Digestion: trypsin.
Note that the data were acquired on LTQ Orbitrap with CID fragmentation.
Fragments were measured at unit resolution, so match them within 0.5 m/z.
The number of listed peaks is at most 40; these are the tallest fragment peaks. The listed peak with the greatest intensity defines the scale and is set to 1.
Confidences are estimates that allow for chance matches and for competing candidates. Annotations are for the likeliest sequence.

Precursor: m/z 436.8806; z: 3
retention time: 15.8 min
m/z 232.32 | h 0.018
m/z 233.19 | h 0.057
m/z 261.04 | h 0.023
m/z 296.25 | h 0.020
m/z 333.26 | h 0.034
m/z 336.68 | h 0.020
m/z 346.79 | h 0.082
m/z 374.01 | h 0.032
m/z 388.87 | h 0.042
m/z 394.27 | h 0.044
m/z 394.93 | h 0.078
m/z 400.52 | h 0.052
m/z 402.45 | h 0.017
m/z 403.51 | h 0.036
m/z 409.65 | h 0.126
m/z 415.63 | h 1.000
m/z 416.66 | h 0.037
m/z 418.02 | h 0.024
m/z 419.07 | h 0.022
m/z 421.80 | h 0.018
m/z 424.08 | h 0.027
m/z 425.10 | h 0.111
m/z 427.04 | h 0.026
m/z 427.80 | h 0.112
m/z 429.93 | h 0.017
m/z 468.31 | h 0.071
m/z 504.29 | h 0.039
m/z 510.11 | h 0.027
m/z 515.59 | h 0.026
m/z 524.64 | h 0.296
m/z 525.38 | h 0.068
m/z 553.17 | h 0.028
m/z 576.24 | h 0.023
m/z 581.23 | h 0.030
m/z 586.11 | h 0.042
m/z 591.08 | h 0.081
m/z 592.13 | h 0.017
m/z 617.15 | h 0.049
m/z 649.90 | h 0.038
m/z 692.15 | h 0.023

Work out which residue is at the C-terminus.
Lysine (K)

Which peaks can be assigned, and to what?
591.08 is y5, 692.15 is y6, 346.79 is y6++, 468.31 is y8++, 524.64 is y9++, 581.23 is y10++, 261.04 is b2, 374.01 is b3, 617.15 is b5, 553.17 is b9++, 592.13 is y5 13C

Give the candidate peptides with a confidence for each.
M[+15.9949]ILNETSYHGK
Chance of being right: 99%
Other candidates: none

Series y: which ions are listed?
y5, y6, y8, y9 and y10.